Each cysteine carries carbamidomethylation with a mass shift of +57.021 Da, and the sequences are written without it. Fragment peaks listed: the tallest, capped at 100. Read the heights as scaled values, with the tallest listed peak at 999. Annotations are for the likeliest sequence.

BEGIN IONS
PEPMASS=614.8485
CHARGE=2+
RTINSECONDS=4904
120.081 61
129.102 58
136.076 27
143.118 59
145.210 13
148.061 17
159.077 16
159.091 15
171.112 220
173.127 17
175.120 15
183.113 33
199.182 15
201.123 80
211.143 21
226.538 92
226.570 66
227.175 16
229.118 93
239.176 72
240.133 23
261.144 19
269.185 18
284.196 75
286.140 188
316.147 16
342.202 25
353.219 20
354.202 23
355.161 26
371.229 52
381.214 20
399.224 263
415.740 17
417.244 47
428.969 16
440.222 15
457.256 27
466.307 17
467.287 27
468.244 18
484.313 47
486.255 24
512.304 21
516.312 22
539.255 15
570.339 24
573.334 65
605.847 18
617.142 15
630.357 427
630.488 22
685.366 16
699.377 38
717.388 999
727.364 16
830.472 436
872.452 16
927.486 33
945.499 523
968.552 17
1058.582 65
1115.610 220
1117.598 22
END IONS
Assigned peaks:
* 175.12 = y1
* 717.39 = y6
* 830.47 = y7
* 415.74 = y7²⁺
* 1058.58 = y9
* 1115.61 = y10
* 171.11 = b2
* 286.14 = b3
* 399.22 = b4
* 512.30 = b5
* 699.38 = y6-H2O
* 381.21 = b4-H2O
* 143.12 = a2
* 371.23 = a4
* 484.31 = a5
* 605.85 = parent-H2O²⁺
* 199.18 = int(LL-CO)
* 201.12 = int(DL-CO)
* 227.18 = int(LL)
* 229.12 = int(DL)
* 284.20 = int(LLG)
* 342.20 = int(DLL)
Interpretation: LGDLLLGDEKR
Certainty: 0.99
Other possibilities: none close
Elemental formula: C53H93N15O18 | Backbone bonds with an ion: 6 of 10 | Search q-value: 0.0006 | From protein: GGDEF domain-containing protein (CBS1_02110, A0ABX5QQD4) | Neutral mass: 1227.682 Da | Order taken from the database: L6-K10

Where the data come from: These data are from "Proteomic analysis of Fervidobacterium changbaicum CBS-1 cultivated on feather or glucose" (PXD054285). The sample is from Fervidobacterium changbaicum. Conditions of this sample: strain: CBS-1; genome: CP026721. Digestion protease: trypsin. Spectrometer: Orbitrap Exploris 480.